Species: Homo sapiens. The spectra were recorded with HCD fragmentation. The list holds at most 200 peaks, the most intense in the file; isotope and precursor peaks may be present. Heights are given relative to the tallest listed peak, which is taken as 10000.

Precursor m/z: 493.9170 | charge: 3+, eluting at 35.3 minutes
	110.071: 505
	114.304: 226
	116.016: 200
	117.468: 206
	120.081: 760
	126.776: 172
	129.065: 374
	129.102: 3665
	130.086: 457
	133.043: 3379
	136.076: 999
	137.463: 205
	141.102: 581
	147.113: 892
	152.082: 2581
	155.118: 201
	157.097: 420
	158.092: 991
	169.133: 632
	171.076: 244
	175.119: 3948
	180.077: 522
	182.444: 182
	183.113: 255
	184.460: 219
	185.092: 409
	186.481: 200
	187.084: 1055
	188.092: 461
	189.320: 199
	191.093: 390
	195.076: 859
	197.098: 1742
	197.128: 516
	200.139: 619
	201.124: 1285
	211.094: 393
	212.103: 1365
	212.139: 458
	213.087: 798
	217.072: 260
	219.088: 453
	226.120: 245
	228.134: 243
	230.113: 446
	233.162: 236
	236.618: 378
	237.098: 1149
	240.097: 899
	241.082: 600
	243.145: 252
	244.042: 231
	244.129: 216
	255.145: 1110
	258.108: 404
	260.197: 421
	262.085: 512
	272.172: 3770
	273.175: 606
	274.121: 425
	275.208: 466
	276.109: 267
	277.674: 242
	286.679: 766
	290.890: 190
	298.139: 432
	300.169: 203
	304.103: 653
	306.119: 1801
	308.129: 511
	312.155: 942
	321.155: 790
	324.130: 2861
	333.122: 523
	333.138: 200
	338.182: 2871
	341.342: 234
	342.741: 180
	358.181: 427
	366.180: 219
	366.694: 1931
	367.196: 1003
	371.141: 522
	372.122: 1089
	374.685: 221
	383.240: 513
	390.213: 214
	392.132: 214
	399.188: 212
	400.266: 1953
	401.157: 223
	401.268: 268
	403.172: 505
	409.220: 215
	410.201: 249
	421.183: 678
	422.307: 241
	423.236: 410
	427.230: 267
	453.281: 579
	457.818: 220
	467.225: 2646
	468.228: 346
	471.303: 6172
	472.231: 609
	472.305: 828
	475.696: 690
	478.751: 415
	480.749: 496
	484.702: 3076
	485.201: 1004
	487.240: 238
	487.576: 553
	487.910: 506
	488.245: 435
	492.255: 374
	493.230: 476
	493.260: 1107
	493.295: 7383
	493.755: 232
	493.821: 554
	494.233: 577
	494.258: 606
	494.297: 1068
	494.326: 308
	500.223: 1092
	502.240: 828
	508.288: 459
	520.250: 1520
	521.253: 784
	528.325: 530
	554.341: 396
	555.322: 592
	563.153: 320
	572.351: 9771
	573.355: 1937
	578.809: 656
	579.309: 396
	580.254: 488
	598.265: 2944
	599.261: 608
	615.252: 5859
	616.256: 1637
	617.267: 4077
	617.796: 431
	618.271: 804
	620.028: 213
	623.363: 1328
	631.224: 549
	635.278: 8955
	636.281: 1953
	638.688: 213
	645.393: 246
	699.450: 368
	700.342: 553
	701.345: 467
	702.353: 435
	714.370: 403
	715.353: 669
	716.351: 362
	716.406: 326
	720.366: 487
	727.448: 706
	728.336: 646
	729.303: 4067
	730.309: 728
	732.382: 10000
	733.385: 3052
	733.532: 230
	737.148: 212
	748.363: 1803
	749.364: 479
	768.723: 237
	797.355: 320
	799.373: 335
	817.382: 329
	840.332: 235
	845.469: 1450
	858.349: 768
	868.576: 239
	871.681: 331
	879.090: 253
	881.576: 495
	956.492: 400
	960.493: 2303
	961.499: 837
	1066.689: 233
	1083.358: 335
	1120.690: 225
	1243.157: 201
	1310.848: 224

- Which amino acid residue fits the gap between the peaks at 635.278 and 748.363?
  Here the gap is 113.085, a match for leucine or isoleucine (L/I) with its residue mass of 113.084.

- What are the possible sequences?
  [+42.0106]-HGSPVDIC[+57.0215]TAKPR (99%)

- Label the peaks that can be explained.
  H immonium 110.071; C(cam) immonium 133.043; a1 152.082; int. SP-CO 157.097; y1-NH3 158.092; int. PV-CO 169.133; y1 175.119; b1 180.077; int. SP 185.092; int. PV 197.128; int. AK 200.139; b4^2 211.094; b2-H2O 219.088; b2 237.098; y2-NH3 255.145; int. C[+57.0215]T 262.085; y2 272.172; y2+i 273.175; int. IC[+57.0215] 274.121; y5-H2O^2 277.674; y5^2 286.679; b3-H2O 306.119; int. PVD 312.155; b3 324.130; int. C[+57.0215]TA 333.122; y6-NH3^2 358.181; y6^2 366.694; y6^2+i 367.196; b7^2 374.685; y3-NH3 383.240; int. SPVD 399.188; y3 400.266; y3+i 401.268; b4-H2O 403.172; b4 421.183; y7^2 423.236; y4 471.303; y4+i 472.305; y8^2 480.749; a5 492.255; b5-H2O 502.240; b5 520.250; b5+i 521.253; y5-H2O 554.341; y5-NH3 555.322; y5 572.351; y5+i 573.355; y10^2 578.809; y10^2+i 579.309; b6-H2O 617.267; b6-H2O+i 618.271; b6 635.278; b6+i 636.281; y6-H2O 714.370; y6-NH3 715.353; y6-NH3+i 716.351; a7 720.366; y6 732.382; y6+i 733.385; b7 748.363; b7+i 749.364; y7 845.469; y8 960.493; y8+i 961.499

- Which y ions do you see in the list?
  y1, y2, y3, y4, y5, y6, y7, y8 and y10.

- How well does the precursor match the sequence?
  Theoretical m/z = 493.9173, thus error = -0.6 ppm.